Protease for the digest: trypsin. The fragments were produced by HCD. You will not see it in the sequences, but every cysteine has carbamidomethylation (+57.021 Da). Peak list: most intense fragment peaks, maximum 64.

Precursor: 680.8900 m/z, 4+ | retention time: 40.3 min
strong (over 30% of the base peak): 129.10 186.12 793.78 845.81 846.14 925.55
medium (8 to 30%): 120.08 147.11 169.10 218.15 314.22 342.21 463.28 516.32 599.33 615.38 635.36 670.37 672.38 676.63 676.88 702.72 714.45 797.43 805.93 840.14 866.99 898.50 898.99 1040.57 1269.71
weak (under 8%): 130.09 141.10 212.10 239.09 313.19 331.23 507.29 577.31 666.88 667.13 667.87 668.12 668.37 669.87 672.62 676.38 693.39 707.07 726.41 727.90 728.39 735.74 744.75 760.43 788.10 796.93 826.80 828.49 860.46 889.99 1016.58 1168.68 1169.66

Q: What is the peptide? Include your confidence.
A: GKGVFNSGLKGGVHLTKDPNVVGQLAK
Assignment confidence: secure

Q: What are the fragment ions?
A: {"120.08": "imm F", "129.10": "y1-H2O", "130.09": "y1-NH3", "147.11": "y1", "169.10": "b2-NH3", "186.12": "b2", "212.10": "int(PN)", "218.15": "y2", "313.19": "int(NVV)", "314.22": "a4", "331.23": "y3", "342.21": "b4", "463.28": "y9^2", "507.29": "y14^3", "516.32": "y5", "599.33": "b18^3", "615.38": "y6", "635.36": "y12^2", "669.87": "b14^2", "676.38": "parent-H2O^4", "676.63": "parent-NH3^4", "676.88": "parent-NH3^4 iso1", "702.72": "b21^3", "714.45": "y7", "726.41": "b15^2", "735.74": "b22^3", "744.75": "y22^3", "760.43": "y14^2", "793.78": "y23^3", "797.43": "b24^3", "826.80": "y24^3", "828.49": "y8", "845.81": "y25^3", "846.14": "y25^3 iso1", "860.46": "b9", "866.99": "y17^2", "889.99": "b18-NH3^2", "898.50": "b18^2", "925.55": "y9", "1040.57": "y10", "1269.71": "y12"}

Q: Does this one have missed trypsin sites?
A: The chain stayed uncut after K2, K10 and K17, which makes 3.